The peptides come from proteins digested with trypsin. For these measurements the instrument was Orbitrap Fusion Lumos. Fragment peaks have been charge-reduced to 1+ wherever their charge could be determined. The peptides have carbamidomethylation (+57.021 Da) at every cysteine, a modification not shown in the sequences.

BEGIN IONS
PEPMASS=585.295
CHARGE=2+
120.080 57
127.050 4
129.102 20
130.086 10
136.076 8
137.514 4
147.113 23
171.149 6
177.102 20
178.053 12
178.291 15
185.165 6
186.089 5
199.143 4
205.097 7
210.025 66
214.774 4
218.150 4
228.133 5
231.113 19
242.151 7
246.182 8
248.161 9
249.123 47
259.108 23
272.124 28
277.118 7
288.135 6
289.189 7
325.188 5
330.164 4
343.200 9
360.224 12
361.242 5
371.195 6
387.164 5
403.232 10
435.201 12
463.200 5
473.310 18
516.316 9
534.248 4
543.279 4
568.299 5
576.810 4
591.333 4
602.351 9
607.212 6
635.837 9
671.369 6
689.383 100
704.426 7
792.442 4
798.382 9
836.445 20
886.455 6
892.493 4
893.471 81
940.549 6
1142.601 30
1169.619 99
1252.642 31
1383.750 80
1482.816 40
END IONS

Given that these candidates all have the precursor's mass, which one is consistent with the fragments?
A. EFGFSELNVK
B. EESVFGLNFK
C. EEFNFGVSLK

A fits best. Count of matched b and y ions: 9 for A, 1 for B and 1 for C.

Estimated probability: 99%
Peak labels: 120.080 = F immonium, 129.102 = y1-H2O, 130.086 = y1-NH3, 147.113 = y1, 246.182 = y2, 249.123 = a2, 259.108 = b2-H2O, 277.118 = b2, 330.164 = int. SEL, 343.200 = y3-NH3, 360.224 = y3, 463.200 = b4-H2O, 473.310 = y4, 602.351 = y5, 671.369 = y6-H2O, 689.383 = y6, 836.445 = y7, 893.471 = y8